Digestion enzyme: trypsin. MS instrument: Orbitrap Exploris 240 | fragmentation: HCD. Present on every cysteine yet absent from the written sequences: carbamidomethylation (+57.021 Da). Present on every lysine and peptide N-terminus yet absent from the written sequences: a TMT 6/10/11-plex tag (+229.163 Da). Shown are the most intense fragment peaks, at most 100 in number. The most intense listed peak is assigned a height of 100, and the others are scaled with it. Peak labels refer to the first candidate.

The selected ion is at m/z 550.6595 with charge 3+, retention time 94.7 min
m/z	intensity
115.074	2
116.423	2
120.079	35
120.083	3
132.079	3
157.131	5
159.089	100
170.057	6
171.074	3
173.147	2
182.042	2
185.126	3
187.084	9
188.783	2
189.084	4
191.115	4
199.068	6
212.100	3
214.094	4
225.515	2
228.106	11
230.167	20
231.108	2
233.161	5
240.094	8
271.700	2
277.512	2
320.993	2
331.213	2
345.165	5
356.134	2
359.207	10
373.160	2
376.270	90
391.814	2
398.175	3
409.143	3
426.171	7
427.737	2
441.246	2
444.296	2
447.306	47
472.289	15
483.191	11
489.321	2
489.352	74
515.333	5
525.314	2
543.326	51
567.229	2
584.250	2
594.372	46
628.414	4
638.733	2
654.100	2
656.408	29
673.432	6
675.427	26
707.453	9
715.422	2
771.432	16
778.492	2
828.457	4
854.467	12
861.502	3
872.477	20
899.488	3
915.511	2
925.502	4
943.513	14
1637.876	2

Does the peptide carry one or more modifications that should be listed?
Yes, deamidation on N5.

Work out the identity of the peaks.
376.27 -> y1+, 447.31 -> y2+, 594.37 -> y3+, 707.45 -> y4+, 778.49 -> y5+, 359.21 -> b1+, 472.29 -> b2+, 543.33 -> b3+, 656.41 -> b4+, 771.43 -> b5+, 872.48 -> b6+, 943.51 -> b7+, 525.31 -> b3-H2O+, 854.47 -> b6-H2O+, 925.50 -> b7-H2O+, 331.21 -> a1+, 444.30 -> a2+, 515.33 -> a3+, 628.41 -> a4+, 157.13 -> int. LA-CO, 185.13 -> int. LA, 120.08 -> imm F, 230.17 -> tag ion

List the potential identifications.
#1 ELALN(deam)TALFAK (confidence 0.99)

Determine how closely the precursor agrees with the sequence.
Using the theoretical m/z of 550.6675, one obtains an error of -14.5 ppm.

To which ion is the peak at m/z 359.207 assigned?
The peak at m/z 359.207 belongs to b1+, i.e. the first residue (E), charge 1+.

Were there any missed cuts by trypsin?
Zero missed sites.